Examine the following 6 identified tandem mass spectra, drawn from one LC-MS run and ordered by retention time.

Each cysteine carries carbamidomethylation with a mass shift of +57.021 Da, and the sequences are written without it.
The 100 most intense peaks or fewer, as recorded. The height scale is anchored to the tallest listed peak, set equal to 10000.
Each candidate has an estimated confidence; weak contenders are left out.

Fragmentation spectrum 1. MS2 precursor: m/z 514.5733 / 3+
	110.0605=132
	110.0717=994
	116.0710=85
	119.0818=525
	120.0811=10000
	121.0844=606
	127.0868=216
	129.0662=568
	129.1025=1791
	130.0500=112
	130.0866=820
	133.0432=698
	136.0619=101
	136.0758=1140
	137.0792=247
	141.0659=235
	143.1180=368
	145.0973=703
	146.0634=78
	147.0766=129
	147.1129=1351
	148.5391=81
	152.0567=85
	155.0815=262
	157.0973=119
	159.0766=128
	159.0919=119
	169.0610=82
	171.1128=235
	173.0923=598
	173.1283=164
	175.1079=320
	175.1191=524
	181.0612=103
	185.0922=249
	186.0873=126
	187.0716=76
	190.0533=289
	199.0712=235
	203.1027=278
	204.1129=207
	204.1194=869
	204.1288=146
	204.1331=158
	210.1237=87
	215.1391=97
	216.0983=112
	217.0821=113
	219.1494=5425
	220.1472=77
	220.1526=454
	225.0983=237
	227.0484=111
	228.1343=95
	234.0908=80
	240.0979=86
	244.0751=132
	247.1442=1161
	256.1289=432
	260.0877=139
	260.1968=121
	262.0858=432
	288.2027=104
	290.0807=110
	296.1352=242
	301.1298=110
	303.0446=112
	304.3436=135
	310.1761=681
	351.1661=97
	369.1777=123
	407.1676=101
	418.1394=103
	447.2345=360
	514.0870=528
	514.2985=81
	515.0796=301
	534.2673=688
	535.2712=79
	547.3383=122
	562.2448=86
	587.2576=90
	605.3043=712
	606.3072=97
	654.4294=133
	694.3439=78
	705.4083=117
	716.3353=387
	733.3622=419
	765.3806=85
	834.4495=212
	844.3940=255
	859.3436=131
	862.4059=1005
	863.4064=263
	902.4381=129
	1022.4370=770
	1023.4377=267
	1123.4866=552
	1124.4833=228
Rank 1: FVATTCEQASHYK
Conf.: confident
Modified residues: only the fixed ones | Explained intensity: 80% | Bonds covered: 10 of 12
Explained peaks: imm(H) 110.0717 | imm(F) 120.0811 | imm(F) iso1 121.0844 | y1-H2O 129.1025 | y1-NH3 130.0866 | imm(C(cam)) 133.0432 | imm(Y) 136.0758 | imm(Y) iso1 137.0792 | int AS-H2O 141.0659 | int VA-CO 143.1180 | int AT-CO 145.0973 | y2-NH3(2+) 147.0766 | y1 147.1129 | int AT-H2O 155.0815 | int AS 159.0766 | int VA 171.1128 | int AT 173.0923 | int TT-CO 175.1079 | int TT-H2O 185.0922 | int TT 203.1027 | a2 219.1494 | a2 iso1 220.1526 | int SH 225.0983 | int TC-CO 234.0908 | int TC-H2O 244.0751 | b2 247.1442 | int TC 262.0858 | int CE 290.0807 | int ASH 296.1352 | int HY 301.1298 | y2 310.1761 | int CEQ 418.1394 | y3 447.2345 | y4 534.2673 | y4 iso1 535.2712 | y9(2+) 562.2448 | y5 605.3043 | y5 iso1 606.3072 | y6-NH3 716.3353 | y6 733.3622 | y7-H2O 844.3940 | y7 862.4059 | y7 iso1 863.4064 | y8 1022.4370 | y8 iso1 1023.4377 | y9 1123.4866 | y9 iso1 1124.4833

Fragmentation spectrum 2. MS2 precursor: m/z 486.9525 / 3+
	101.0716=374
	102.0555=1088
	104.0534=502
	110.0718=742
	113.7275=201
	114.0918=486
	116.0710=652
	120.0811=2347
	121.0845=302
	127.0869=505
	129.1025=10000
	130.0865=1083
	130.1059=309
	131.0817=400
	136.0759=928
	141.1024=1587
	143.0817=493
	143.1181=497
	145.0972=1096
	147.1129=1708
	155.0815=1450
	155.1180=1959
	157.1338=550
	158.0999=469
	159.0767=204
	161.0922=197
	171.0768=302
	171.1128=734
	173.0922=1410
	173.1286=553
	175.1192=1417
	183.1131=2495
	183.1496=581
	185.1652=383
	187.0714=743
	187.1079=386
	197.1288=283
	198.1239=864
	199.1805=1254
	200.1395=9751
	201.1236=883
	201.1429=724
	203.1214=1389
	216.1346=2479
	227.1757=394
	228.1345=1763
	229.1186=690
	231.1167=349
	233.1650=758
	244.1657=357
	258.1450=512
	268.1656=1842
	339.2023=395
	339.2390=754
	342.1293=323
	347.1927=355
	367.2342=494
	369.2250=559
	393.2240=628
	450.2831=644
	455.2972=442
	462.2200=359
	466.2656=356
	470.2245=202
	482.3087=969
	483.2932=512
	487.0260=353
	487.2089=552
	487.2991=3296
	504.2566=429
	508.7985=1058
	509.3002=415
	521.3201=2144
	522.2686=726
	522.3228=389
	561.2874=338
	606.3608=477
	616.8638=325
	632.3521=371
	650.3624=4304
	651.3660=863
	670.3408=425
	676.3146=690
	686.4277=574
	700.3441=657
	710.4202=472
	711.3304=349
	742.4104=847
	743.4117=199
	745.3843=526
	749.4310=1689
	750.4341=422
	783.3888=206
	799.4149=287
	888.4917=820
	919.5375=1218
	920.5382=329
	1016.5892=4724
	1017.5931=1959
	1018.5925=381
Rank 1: NISKPGLVEAFRK
Conf.: confident
Modified residues: none | Explained intensity: 52% | Bonds covered: 8 of 12
Explained peaks: imm(E) 102.0555 | imm(F) 120.0811 | imm(F) iso1 121.0845 | y1-H2O 129.1025 | y1-NH3 130.0865 | y1-H2O iso1 130.1059 | y1 147.1129 | a2 200.1395 | a2 iso1 201.1429 | b2 228.1345 | int PGL 268.1656 | int PGLV 367.2342 | y3 450.2831 | int EAFR 504.2566 | y9(2+) 508.7985 | y9(2+) iso1 509.3002 | y4 521.3201 | y4 iso1 522.3228 | y5-H2O 632.3521 | y5 650.3624 | y5 iso1 651.3660 | b7 710.4202 | y6 749.4310 | y6 iso1 750.4341 | y8 919.5375 | y8 iso1 920.5382 | y9 1016.5892 | y9 iso1 1017.5931 | y9 iso2 1018.5925

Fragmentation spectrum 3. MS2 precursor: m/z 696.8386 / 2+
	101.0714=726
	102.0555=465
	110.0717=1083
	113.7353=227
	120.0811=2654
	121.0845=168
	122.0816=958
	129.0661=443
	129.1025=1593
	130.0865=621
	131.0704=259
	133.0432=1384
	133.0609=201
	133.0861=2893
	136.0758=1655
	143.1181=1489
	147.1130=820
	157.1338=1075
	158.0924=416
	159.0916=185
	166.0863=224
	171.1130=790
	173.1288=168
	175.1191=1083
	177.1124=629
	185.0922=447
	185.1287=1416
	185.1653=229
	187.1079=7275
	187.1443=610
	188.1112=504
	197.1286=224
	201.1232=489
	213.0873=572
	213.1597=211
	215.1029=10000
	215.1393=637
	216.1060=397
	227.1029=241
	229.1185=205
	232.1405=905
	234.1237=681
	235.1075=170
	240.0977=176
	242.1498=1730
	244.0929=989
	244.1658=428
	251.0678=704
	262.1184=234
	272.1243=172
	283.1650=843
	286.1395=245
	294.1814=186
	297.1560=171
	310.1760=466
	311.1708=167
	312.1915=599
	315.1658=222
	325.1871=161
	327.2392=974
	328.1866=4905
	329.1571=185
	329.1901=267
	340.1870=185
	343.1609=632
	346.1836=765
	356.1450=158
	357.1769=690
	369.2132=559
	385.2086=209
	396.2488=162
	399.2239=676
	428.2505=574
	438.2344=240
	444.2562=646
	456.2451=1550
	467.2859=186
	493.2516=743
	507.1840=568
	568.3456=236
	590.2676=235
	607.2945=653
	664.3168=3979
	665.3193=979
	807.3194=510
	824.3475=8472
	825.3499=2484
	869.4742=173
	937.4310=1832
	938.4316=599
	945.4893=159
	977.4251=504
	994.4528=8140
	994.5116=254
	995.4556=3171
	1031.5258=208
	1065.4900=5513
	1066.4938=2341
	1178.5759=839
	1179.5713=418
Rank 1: DVLAGICGNFNGR
Conf.: confident
Modified residues: only the fixed ones | Explained intensity: 76% | Bonds covered: 11 of 12
Explained peaks: int AG-CO 101.0714 | imm(F) 120.0811 | imm(F) iso1 121.0845 | int AG 129.0661 | imm(C(cam)) 133.0432 | int GI-CO 143.1181 | int LA-CO 157.1338 | y1-NH3 158.0924 | int GI 171.1130 | y1 175.1191 | int LA 185.1287 | int VL-CO 185.1653 | a2 187.1079 | a2 iso1 188.1112 | int VL 213.1597 | b2 215.1029 | b2 iso1 216.1060 | y2 232.1405 | int NF-CO 234.1237 | int LAG 242.1498 | int NF 262.1184 | b3-H2O 310.1760 | b3 328.1866 | y3-NH3 329.1571 | b3 iso1 329.1901 | y3 346.1836 | b4 399.2239 | a5 428.2505 | b5-H2O 438.2344 | b5 456.2451 | y4 493.2516 | y5-NH3 590.2676 | y5 607.2945 | y6 664.3168 | y6 iso1 665.3193 | y7-NH3 807.3194 | y7 824.3475 | y7 iso1 825.3499 | y8 937.4310 | y8 iso1 938.4316 | y9-NH3 977.4251 | y9 994.4528 | y9 iso1 995.4556 | y10 1065.4900 | y10 iso1 1066.4938 | y11 1178.5759 | y11 iso1 1179.5713

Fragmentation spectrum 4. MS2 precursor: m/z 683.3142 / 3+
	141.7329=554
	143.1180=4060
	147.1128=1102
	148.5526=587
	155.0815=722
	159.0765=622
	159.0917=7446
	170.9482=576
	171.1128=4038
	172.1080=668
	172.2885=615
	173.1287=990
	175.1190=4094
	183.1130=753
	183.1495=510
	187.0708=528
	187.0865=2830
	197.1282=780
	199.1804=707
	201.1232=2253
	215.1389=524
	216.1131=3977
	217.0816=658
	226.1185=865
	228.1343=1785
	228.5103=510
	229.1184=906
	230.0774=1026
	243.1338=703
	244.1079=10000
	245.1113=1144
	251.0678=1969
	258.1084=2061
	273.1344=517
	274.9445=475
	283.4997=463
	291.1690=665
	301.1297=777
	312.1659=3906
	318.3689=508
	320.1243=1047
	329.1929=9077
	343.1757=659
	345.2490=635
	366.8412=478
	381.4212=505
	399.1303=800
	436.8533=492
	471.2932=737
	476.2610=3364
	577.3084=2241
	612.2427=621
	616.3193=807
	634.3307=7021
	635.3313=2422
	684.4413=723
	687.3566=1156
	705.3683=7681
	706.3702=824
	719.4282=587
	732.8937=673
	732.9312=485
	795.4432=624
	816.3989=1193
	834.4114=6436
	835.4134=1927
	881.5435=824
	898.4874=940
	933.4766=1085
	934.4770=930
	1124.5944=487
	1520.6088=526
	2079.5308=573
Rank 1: GWVDNWNDQVEAGTFPGR
Conf.: confident
Modified residues: none | Explained intensity: 70% | Bonds covered: 10 of 17
Explained peaks: int PG 155.0815 | int GT 159.0765 | imm(W) 159.0917 | y1 175.1190 | int VE-CO 201.1232 | a2 216.1131 | int QV 228.1343 | int VE 229.1184 | int DN 230.0774 | b2 244.1079 | b2 iso1 245.1113 | int EAG 258.1084 | int NW-CO 273.1344 | int NW 301.1297 | y3-NH3 312.1659 | y3 329.1929 | b3 343.1757 | y4 476.2610 | y5 577.3084 | y6-H2O 616.3193 | y6 634.3307 | y6 iso1 635.3313 | y7-H2O 687.3566 | y7 705.3683 | y7 iso1 706.3702 | y8-H2O 816.3989 | y8 834.4114 | y8 iso1 835.4134 | y9 933.4766 | y9 iso1 934.4770

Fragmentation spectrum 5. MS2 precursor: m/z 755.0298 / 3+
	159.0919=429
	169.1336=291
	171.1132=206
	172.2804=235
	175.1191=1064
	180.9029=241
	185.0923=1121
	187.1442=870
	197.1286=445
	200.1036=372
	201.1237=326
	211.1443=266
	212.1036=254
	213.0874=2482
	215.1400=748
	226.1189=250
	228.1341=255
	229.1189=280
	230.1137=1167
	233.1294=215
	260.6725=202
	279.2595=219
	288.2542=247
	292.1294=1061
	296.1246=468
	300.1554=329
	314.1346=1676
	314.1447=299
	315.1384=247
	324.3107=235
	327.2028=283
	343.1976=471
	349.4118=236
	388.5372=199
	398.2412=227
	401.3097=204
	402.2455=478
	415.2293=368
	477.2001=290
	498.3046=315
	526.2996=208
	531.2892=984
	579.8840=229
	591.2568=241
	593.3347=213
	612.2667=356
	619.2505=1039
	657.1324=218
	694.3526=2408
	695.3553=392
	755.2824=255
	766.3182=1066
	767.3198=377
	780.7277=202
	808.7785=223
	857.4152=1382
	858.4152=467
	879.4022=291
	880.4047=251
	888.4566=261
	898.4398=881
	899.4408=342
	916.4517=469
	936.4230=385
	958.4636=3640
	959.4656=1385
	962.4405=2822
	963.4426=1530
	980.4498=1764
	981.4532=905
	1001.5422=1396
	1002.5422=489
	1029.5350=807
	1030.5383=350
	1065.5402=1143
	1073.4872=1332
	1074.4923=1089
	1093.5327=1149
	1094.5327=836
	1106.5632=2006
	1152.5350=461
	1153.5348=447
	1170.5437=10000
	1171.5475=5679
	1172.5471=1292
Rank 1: ERGM(ox)EFLTIPDTYYENLR
Conf.: confident
Modified residues: oxidation on M4 | Explained intensity: 77% | Bonds covered: 12 of 17
Explained peaks: y1 175.1191 | int PD-CO 185.0923 | int LT-CO 187.1442 | int LT-H2O 197.1286 | int IP 211.1443 | int PD 213.0874 | int LT 215.1400 | int NL 228.1341 | int PDT-H2O 296.1246 | int PDT 314.1346 | int PDT iso1 315.1384 | y3 402.2455 | int PDTY 477.2001 | y4 531.2892 | a5 591.2568 | b5 619.2505 | y5 694.3526 | y5 iso1 695.3553 | b6 766.3182 | b6 iso1 767.3198 | y6 857.4152 | y6 iso1 858.4152 | b7 879.4022 | b7 iso1 880.4047 | b8-CH4SO 916.4517 | y7 958.4636 | y7 iso1 959.4656 | b8-H2O 962.4405 | b8-H2O iso1 963.4426 | b8 980.4498 | b8 iso1 981.4532 | b9-CH4SO 1029.5350 | b9-CH4SO iso1 1030.5383 | a9 1065.5402 | y8 1073.4872 | y8 iso1 1074.4923 | b9 1093.5327 | b9 iso1 1094.5327 | y9-H2O 1152.5350 | y9-H2O iso1 1153.5348 | y9 1170.5437 | y9 iso1 1171.5475 | y9 iso2 1172.5471

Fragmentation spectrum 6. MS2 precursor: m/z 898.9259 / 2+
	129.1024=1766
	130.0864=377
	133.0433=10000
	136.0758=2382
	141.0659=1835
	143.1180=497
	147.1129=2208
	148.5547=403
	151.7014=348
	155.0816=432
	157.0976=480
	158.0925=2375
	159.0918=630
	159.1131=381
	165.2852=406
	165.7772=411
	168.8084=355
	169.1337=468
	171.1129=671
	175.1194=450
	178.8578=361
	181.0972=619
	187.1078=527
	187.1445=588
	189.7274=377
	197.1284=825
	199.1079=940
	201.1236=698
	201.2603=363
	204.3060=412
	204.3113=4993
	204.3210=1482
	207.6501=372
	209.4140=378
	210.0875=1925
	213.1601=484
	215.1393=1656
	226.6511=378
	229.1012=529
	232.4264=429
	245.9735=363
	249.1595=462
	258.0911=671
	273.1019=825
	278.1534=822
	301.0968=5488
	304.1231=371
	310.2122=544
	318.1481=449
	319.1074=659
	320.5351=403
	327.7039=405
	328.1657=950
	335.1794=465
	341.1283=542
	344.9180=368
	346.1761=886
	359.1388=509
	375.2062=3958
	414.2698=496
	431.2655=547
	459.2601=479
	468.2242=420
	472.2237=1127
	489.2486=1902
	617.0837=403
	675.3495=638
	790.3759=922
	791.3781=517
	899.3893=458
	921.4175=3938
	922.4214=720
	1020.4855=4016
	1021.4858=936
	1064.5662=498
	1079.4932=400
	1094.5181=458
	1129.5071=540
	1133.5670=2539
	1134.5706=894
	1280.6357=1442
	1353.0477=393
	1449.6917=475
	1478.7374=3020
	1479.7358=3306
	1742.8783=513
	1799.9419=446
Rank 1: GTCPTFLVMDSVNPMK
Conf.: confident
Modified residues: only the fixed ones | Explained intensity: 58% | Bonds covered: 11 of 15
Explained peaks: y1-H2O 129.1024 | y1-NH3 130.0864 | imm(C(cam)) 133.0433 | b2-H2O 141.0659 | y1 147.1129 | y2 278.1534 | b3-H2O 301.0968 | b3 319.1074 | int PTF-H2O 328.1657 | int TCP-H2O 341.1283 | int PTF 346.1761 | int TCP 359.1388 | y3 375.2062 | int PTFL 459.2601 | y4-NH3 472.2237 | y4 489.2486 | y6 675.3495 | y7 790.3759 | y7 iso1 791.3781 | y8 921.4175 | y8 iso1 922.4214 | y9 1020.4855 | y9 iso1 1021.4858 | y10 1133.5670 | y10 iso1 1134.5706 | y11 1280.6357 | y13 1478.7374 | y13 iso1 1479.7358

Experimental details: Digested with trypsin. The instrument in this experiment was Q Exactive.